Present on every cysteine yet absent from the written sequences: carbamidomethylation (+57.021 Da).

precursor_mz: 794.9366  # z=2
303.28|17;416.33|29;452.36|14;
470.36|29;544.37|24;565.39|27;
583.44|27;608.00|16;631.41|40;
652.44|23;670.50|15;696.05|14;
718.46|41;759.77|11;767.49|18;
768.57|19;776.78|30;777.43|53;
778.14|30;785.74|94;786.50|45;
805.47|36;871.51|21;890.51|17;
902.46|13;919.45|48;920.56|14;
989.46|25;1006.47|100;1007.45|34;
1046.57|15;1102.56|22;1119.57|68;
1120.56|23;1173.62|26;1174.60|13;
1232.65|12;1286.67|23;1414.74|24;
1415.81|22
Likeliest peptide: LATAILSNSSSQLQR
Assignment confidence: high, 99%
Alternative assignments: none
Chemical formula: C66H117N21O24
Calculated mass: 1587.8580 Da
Precursor error: +0.4 ppm
Intensity explained: 80%
Bonds covered: 11 of 14
Matched peaks:
303.28|17 [y2];416.33|29 [y3];452.36|14 [b5-H2O];
470.36|29 [b5];544.37|24 [y4];565.39|27 [b6-H2O];
583.44|27 [b6];608.00|16 [y11-H2O++];631.41|40 [y5];
652.44|23 [b7-H2O or y12++];670.50|15 [b7];696.05|14 [n/a];
718.46|41 [y6];759.77|11 [n/a];767.49|18 [b8-NH3];
768.57|19 [n/a];776.78|30 [n/a];777.43|53 [n/a];
778.14|30 [n/a];785.74|94 [p-H2O++];786.50|45 [n/a];
805.47|36 [y7];871.51|21 [b9];890.51|17 [n/a];
902.46|13 [y8-NH3];919.45|48 [y8];920.56|14 [y8 iso1];
989.46|25 [y9-NH3];1006.47|100 [y9];1007.45|34 [y9 iso1];
1046.57|15 [n/a];1102.56|22 [y10-NH3];1119.57|68 [y10];
1120.56|23 [y10 iso1];1173.62|26 [b12];1174.60|13 [b12 iso1];
1232.65|12 [y11];1286.67|23 [b13 or y12-NH3];1414.74|24 [b14];
1415.81|22 [b14 iso1]

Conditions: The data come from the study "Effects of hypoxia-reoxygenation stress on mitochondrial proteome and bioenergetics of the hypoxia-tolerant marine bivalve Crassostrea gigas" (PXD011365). Species: Magallana gigas. Experimental condition: material: gill mitochondria; extract: phosphoprotein-enriched mitochondrial proteins. Proteins were proteolysed with trypsin. Fragmented by CID. Expect fragment mass errors of up to 0.5 m/z.